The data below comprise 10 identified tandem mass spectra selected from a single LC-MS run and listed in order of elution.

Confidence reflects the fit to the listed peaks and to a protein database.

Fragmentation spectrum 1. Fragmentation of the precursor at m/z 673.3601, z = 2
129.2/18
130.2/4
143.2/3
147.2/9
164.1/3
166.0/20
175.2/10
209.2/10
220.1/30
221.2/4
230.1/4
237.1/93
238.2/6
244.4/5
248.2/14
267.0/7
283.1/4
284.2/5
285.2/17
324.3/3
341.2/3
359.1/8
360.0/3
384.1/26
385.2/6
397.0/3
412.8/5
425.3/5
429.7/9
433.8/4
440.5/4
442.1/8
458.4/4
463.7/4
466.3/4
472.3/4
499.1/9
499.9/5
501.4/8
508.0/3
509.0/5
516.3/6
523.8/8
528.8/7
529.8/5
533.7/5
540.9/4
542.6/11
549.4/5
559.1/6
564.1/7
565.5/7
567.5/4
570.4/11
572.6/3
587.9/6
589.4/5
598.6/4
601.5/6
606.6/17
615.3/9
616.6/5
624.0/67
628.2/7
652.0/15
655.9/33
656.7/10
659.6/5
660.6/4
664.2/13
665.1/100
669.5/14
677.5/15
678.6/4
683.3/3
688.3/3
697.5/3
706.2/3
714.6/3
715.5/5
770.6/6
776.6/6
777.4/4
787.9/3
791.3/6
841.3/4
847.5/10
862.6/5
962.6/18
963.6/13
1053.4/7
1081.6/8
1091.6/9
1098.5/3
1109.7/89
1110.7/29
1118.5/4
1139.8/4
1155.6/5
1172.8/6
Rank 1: VHFDAVATKETK [99%]
PTMs: none
Calculated monoisotopic mass: 1344.7038 Da
Share of listed intensity explained: 49%
Ion assignments:
129.2	y1-H2O
147.2	y1
209.2	a2
237.1	b2
248.2	y2
359.1	y3-H2O
384.1	b3
385.2	b3 13C
499.1	b4
570.4	b5
589.4	y5-NH3
606.6	y5
624.0	y11++
664.2	precursor-H2O++
669.5	b6
677.5	y6
678.6	y6 13C
776.6	y7
841.3	b8
847.5	y8
962.6	y9
963.6	y9 13C
1081.6	b10-NH3
1091.6	y10-H2O
1098.5	b10
1109.7	y10
1110.7	y10 13C

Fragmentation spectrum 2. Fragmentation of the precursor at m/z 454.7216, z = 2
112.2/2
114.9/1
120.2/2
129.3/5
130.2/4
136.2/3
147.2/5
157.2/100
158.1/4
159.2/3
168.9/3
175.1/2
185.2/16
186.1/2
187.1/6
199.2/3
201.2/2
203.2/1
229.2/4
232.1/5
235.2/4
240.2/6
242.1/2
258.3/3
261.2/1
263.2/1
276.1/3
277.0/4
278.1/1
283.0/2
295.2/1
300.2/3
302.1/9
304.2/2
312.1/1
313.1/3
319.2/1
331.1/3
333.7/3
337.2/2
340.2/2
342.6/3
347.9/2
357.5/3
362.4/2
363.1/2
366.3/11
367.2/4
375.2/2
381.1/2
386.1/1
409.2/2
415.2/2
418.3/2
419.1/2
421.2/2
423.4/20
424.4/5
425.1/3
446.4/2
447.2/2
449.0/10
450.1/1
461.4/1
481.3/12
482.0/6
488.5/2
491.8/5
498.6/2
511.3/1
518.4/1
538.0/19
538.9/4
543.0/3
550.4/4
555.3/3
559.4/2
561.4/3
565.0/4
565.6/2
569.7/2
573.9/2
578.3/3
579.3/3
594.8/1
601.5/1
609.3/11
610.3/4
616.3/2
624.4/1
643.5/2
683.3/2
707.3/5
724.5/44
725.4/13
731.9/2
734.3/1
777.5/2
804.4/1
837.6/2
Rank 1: AIDADFEK [99%]
PTMs: none
Calculated monoisotopic mass: 907.4287 Da
Share of listed intensity explained: 46%
Ion assignments:
147.2	y1
157.2	a2
185.2	b2
258.3	y2-H2O
300.2	b3
423.4	y3
424.4	y3 13C
609.3	y5
610.3	y5 13C
707.3	y6-NH3
724.5	y6
725.4	y6 13C

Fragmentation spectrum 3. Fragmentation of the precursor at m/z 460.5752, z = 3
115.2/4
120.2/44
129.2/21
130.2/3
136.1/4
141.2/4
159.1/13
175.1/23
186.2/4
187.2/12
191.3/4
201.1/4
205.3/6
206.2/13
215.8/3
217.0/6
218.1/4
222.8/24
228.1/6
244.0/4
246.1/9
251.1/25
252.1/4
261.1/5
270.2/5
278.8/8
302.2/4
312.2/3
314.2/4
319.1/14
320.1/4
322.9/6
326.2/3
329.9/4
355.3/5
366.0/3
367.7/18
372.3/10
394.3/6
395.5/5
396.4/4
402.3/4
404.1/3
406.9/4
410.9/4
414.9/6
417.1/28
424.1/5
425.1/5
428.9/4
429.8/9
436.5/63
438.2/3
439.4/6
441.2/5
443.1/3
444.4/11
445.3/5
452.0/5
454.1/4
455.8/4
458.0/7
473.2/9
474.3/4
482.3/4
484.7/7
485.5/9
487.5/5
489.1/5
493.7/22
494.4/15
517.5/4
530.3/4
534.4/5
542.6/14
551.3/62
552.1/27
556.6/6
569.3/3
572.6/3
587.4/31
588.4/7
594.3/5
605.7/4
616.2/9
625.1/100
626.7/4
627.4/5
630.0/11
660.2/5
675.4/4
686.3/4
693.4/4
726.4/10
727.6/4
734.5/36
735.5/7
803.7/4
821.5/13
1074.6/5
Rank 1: MFDDKVAELRR [99%]
PTMs: none
Calculated monoisotopic mass: 1378.7027 Da
Share of listed intensity explained: 43%
Ion assignments:
120.2	immonium F
175.1	y1
222.8	y3++
251.1	a2
261.1	b2-H2O
319.1	b5++
372.3	y6++
417.1	y10+++
436.5	y7++
444.4	y3
493.7	y8++
551.3	y9++
625.1	y10++
726.4	y6-NH3
727.6	y6-NH3 13C

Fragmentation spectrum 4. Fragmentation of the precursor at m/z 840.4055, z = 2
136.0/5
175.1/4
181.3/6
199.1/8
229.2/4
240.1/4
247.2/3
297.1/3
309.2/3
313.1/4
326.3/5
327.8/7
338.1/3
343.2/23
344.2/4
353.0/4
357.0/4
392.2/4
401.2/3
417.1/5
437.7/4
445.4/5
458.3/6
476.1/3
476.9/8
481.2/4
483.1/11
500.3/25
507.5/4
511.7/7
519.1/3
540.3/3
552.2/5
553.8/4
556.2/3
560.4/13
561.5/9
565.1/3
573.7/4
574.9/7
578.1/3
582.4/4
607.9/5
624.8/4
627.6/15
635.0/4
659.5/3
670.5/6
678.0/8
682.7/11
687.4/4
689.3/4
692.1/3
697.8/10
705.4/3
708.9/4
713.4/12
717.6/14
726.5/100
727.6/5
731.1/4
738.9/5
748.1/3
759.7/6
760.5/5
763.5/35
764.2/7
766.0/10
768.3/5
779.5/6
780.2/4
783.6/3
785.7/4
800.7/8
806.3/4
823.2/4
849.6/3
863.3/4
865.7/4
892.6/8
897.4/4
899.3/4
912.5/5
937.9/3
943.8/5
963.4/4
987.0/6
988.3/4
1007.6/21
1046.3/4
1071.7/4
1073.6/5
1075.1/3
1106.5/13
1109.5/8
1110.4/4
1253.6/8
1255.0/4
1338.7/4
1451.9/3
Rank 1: VEPTFVDEPAHDPAR [99%]
PTMs: none
Calculated monoisotopic mass: 1678.7951 Da
Share of listed intensity explained: 36%
Ion assignments:
175.1	y1
343.2	y3
458.3	y4
556.2	b5-H2O
627.6	y11++
717.6	y13-H2O++
726.5	y13++
763.5	y7
892.6	y8
1007.6	y9
1106.5	y10
1253.6	y11
1451.9	y13

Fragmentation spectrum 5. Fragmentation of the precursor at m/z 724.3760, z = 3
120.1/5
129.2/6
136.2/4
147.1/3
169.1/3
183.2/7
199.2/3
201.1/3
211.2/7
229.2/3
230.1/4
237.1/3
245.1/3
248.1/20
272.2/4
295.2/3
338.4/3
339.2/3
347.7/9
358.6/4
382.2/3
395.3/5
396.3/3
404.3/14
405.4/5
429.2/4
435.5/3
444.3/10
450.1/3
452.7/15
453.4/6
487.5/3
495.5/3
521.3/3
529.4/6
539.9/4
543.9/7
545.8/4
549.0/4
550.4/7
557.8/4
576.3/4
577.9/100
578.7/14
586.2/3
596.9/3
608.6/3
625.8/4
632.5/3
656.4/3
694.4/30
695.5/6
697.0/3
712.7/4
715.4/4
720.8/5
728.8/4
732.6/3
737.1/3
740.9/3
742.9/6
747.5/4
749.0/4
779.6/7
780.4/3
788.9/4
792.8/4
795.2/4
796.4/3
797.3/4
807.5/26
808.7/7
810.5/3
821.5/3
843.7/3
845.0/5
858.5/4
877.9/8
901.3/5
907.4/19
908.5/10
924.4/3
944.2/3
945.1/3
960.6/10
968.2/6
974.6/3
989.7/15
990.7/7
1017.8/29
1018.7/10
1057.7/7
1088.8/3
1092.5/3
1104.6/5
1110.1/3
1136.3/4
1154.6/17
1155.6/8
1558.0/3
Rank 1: RGPAPTNLPIPPYAFESDTK [99%]
PTMs: none
Calculated monoisotopic mass: 2170.1059 Da
Share of listed intensity explained: 46%
Protein's organism: Methylorubrum extorquens
Ion assignments:
120.1	immonium F
136.2	immonium Y
248.1	y2
347.7	b7++
382.2	b4
404.3	b8++
452.7	b9++
577.9	y10++
694.4	b7
695.5	b7 13C
807.5	b8
808.7	b8 13C
960.6	y8
1017.8	b10
1018.7	b10 13C
1154.6	y10
1155.6	y10 13C

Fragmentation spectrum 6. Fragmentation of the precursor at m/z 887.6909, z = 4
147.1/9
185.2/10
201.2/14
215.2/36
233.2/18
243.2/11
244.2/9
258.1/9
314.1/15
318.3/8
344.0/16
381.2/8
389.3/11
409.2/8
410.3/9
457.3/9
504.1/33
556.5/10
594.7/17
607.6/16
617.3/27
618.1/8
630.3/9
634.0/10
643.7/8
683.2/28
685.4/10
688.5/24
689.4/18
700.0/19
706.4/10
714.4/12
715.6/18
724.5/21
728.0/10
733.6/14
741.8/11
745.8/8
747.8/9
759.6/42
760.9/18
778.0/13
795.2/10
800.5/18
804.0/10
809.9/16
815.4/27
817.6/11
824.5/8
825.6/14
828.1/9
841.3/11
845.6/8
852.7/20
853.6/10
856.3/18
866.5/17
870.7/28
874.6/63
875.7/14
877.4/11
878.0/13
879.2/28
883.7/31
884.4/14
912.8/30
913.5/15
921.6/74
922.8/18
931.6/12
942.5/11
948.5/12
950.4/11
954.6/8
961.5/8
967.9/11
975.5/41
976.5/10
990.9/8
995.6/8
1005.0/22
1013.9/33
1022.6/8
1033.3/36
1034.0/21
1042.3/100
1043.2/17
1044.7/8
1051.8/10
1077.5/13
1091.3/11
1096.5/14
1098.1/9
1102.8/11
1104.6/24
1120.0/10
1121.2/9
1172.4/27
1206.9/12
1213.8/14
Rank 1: EIALSDPKEEPVRVYDPSGPYTETDAAIDLEK [99%]
PTMs: none
Calculated monoisotopic mass: 3546.7254 Da
Share of listed intensity explained: 39%
Protein's organism: Methylorubrum extorquens
Ion assignments:
147.1	y1
215.2	a2
243.2	b2
314.1	b3
389.3	y3
409.2	b4-H2O
504.1	y4
617.3	y5
688.5	y6
759.6	y7
874.6	y8
875.7	y8 13C
883.7	precursor-H2O++++
921.6	b16++
975.5	y9
976.5	y9 13C
1013.9	b18++
1033.3	b19-H2O++
1042.3	b19++
1104.6	y10
1172.4	b21++

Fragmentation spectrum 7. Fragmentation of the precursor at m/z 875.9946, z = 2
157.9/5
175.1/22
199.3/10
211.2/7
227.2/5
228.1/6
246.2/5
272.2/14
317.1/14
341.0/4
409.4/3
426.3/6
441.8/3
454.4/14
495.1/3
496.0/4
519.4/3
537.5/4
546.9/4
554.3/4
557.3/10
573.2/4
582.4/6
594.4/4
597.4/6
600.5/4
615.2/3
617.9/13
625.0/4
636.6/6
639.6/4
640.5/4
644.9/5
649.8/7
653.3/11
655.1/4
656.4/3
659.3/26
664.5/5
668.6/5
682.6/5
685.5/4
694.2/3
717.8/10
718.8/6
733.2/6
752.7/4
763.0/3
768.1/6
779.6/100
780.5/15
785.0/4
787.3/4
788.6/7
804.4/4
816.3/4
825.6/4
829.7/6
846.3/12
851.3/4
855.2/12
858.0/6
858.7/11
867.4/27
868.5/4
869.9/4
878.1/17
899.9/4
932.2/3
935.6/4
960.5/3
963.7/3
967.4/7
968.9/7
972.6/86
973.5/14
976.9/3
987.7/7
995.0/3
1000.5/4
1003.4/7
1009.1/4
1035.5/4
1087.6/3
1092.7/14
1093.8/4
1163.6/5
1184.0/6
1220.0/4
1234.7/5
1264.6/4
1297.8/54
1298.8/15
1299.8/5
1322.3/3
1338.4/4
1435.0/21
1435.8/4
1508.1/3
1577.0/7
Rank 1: IIARPIDALEAAAEAAR [99%]
PTMs: none
Calculated monoisotopic mass: 1749.9737 Da
Share of listed intensity explained: 58%
Ion assignments:
175.1	y1
199.3	a2
227.2	b2
246.2	y2
317.1	y3
426.3	a4
454.4	b4
617.9	b12++
636.6	a6
653.3	b13++
659.3	y7
664.5	b6
779.6	b7
780.5	b7 13C
788.6	y8
867.4	precursor-H2O++
963.7	b9
972.6	y10
973.5	y10 13C
1087.6	y11
1092.7	b10
1093.8	b10 13C
1163.6	b11
1234.7	b12
1297.8	y13
1298.8	y13 13C
1435.0	b14
1577.0	b16

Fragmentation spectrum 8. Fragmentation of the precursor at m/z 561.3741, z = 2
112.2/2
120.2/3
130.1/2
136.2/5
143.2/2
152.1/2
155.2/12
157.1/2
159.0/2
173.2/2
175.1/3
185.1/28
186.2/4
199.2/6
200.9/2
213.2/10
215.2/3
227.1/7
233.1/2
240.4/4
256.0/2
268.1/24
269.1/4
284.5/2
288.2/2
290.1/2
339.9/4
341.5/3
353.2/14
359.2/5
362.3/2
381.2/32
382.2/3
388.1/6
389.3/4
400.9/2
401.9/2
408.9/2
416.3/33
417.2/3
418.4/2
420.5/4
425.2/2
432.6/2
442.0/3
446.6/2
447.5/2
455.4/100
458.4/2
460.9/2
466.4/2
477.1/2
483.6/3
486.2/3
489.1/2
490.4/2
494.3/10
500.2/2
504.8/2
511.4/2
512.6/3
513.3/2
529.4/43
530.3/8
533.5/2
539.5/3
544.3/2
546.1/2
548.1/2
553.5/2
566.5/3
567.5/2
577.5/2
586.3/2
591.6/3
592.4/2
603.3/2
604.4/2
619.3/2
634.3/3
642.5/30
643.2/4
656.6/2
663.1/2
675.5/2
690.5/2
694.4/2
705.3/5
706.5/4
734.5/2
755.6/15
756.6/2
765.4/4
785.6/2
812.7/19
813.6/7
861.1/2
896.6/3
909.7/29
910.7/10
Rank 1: IVPGLIIGALR [99%]
PTMs: none
Calculated monoisotopic mass: 1120.7332 Da
Share of listed intensity explained: 53%
Protein's organism: Methylorubrum extorquens
Ion assignments:
175.1	y1
185.1	a2
213.2	b2
416.3	y4
417.2	y4 13C
455.4	y9++
529.4	y5
530.3	y5 13C
642.5	y6
755.6	y7
756.6	y7 13C
812.7	y8
813.6	y8 13C
909.7	y9
910.7	y9 13C

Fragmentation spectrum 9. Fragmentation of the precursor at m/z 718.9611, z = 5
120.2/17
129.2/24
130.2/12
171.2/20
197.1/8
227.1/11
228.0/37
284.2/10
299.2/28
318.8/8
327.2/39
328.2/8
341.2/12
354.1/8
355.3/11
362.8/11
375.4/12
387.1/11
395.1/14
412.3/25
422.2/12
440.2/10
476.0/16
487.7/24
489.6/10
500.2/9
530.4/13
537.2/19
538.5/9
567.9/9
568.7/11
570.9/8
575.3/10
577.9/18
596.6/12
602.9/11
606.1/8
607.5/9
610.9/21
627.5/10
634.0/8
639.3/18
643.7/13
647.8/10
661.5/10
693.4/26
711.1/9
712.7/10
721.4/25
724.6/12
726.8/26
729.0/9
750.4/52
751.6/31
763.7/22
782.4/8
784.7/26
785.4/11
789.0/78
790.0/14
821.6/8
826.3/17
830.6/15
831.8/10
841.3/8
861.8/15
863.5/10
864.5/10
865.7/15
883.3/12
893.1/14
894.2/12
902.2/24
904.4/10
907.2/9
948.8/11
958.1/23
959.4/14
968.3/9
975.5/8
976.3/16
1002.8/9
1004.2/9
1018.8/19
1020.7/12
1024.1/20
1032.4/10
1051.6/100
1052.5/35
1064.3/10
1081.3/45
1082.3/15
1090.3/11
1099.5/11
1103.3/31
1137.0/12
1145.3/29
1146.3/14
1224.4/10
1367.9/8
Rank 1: IGLGVPEGGRDFAFGDAFPHEALMDQLGGVDFKK [99%]
PTMs: none
Calculated monoisotopic mass: 3589.7664 Da
Share of listed intensity explained: 24%
Ion assignments:
120.2	immonium F
171.2	b2
284.2	b3
341.2	b4
422.2	y3
440.2	b5
537.2	y4 or b6
693.4	y6
750.4	y7
751.6	y7 13C
821.6	b17-H2O++
830.6	b17++
863.5	y8
1051.6	b11
1052.5	b11 13C
1103.3	y31+++

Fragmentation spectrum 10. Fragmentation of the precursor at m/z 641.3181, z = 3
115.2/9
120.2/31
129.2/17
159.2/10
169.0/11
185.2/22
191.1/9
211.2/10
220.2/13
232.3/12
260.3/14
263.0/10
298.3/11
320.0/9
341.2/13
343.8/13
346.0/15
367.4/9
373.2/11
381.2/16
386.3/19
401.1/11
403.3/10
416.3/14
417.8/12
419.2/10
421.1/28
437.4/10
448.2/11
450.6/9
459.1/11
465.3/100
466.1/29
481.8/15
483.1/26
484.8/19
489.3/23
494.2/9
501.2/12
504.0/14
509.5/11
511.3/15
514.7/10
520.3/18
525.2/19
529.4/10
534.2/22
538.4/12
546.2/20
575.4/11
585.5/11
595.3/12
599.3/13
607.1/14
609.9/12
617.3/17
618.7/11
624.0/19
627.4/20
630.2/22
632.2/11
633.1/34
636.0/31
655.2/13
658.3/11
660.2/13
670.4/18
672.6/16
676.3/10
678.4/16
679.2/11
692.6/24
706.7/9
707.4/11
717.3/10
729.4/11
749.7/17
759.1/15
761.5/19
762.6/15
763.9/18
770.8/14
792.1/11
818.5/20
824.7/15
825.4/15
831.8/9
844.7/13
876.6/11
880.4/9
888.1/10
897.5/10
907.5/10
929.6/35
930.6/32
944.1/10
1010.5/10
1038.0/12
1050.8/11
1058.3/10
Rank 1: FGLDGGESMVPAMEQIIK [99%]
PTMs: none
Calculated monoisotopic mass: 1920.9325 Da
Share of listed intensity explained: 17%
Ion assignments:
120.2	immonium F
260.3	y2
373.2	y3
465.3	y8++
501.2	y4
624.0	y11++
658.3	b7-H2O
676.3	b7
761.5	y6
888.1	y17++
929.6	y8

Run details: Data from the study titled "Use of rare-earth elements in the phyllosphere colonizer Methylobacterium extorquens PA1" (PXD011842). Taxonomy: Methylorubrum extorquens PA1. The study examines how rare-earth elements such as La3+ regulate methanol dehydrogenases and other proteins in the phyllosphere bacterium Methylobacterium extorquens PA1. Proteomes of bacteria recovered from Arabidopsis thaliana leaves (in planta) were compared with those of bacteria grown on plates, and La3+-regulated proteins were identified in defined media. Sample details: strain: PA1; material: bacterial cells. The proteins underwent trypsin digestion. The measurements used Orbitrap Fusion as the mass spectrometer and HCD for fragmentation. Fragments were measured at unit resolution, so match them within 0.5 m/z.